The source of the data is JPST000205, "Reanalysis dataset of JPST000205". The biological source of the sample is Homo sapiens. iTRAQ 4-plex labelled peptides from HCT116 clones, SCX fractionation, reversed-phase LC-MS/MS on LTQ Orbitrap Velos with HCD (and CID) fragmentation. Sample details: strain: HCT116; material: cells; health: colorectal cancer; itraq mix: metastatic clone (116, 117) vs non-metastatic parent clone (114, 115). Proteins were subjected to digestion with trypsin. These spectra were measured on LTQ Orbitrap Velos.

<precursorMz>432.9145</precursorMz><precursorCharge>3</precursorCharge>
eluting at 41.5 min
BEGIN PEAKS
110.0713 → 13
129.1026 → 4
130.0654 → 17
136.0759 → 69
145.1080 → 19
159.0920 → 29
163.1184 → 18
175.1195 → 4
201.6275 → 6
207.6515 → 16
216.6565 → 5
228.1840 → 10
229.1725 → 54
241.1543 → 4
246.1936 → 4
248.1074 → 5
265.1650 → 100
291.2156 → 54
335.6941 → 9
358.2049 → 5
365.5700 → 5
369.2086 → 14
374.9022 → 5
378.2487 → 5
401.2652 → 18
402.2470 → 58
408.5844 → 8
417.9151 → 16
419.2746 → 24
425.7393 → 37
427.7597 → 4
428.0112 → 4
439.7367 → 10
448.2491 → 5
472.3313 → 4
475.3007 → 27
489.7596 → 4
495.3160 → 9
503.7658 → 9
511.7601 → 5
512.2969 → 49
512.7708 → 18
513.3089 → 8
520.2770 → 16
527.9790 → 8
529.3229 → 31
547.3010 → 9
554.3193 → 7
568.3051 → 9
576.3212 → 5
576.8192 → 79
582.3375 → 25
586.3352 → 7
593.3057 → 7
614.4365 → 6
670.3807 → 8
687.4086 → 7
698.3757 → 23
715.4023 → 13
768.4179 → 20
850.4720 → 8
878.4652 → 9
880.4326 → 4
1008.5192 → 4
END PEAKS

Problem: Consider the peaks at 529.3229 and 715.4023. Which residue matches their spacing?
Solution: Gap 186.0794: tryptophan (W), residue mass 186.0793.

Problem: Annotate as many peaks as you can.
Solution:
291.2156 → y1
419.2746 → y2
582.3375 → y3
768.4179 → y4
520.2770 → y6^2
207.6515 → b2^2
529.3229 → b3
265.1650 → b3^2
715.4023 → b4
358.2049 → b4^2
878.4652 → b5
439.7367 → b5^2
503.7658 → b6^2
401.2652 → y2-H2O
402.2470 → y2-NH3
201.6275 → y2-NH3^2
511.7601 → y6-NH3^2
512.2969 → b3-NH3
698.3757 → b4-NH3
687.4086 → a4
850.4720 → a5
136.0759 → imm(Y)
159.0920 → imm(W)
145.1080 → tag ion

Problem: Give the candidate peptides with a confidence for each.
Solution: [iTRAQ4plex]-IRDWYQK[iTRAQ4plex]
Confidence in the match: 0.99

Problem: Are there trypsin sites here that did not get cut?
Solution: Yes: after R2 (1 in all).

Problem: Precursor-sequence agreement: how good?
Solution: Error -1.0 ppm vs. calculated m/z 432.9149.

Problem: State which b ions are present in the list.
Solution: b2, b3, b4, b5 and b6.